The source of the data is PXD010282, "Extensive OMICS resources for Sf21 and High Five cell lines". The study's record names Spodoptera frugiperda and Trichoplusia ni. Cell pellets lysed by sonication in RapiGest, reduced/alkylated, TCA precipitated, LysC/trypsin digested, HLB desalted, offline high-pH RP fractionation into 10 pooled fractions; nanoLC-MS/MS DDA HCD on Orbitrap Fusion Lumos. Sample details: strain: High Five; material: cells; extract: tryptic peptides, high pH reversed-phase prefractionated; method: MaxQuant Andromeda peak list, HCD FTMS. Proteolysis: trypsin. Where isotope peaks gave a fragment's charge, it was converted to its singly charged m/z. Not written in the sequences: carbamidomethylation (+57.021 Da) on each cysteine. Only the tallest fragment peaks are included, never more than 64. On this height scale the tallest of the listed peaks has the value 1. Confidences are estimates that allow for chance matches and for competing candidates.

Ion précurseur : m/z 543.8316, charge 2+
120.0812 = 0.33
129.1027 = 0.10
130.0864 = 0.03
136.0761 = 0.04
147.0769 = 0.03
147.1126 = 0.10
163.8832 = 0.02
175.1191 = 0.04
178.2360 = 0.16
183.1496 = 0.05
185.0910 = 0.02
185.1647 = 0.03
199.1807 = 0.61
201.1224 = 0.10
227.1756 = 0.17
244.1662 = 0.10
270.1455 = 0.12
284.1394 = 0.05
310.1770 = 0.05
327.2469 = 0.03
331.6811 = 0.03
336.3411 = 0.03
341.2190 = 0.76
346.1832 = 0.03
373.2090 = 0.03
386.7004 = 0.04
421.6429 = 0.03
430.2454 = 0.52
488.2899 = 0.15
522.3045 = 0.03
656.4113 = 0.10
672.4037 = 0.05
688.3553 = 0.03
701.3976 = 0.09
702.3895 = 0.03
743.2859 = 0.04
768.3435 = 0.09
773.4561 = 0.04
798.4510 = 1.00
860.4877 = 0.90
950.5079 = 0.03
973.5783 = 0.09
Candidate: LISTAIFPPK
How sure: confident, 99%
Runners-up: n/a
Modifications: none; Precursor error: +0.2 ppm; Bond coverage: 8 of 9; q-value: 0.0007
Identified fragments:
120.0812 = 0.33 immonium F
129.1027 = 0.10 y1-H2O
130.0864 = 0.03 y1-NH3
136.0761 = 0.04 unknown
147.0769 = 0.03 unknown
147.1126 = 0.10 y1
163.8832 = 0.02 unknown
175.1191 = 0.04 unknown
178.2360 = 0.16 unknown
183.1496 = 0.05 unknown
185.0910 = 0.02 unknown
185.1647 = 0.03 unknown
199.1807 = 0.61 a2
201.1224 = 0.10 int IS
227.1756 = 0.17 b2
244.1662 = 0.10 y2
270.1455 = 0.12 unknown
284.1394 = 0.05 unknown
310.1770 = 0.05 unknown
327.2469 = 0.03 unknown
331.6811 = 0.03 unknown
336.3411 = 0.03 unknown
341.2190 = 0.76 y3
346.1832 = 0.03 unknown
373.2090 = 0.03 int ISTA
386.7004 = 0.04 unknown
421.6429 = 0.03 unknown
430.2454 = 0.52 unknown
488.2899 = 0.15 y4
522.3045 = 0.03 unknown
656.4113 = 0.10 unknown
672.4037 = 0.05 y6
688.3553 = 0.03 unknown
701.3976 = 0.09 unknown
702.3895 = 0.03 unknown
743.2859 = 0.04 unknown
768.3435 = 0.09 unknown
773.4561 = 0.04 y7
798.4510 = 1.00 unknown
860.4877 = 0.90 y8
950.5079 = 0.03 unknown
973.5783 = 0.09 y9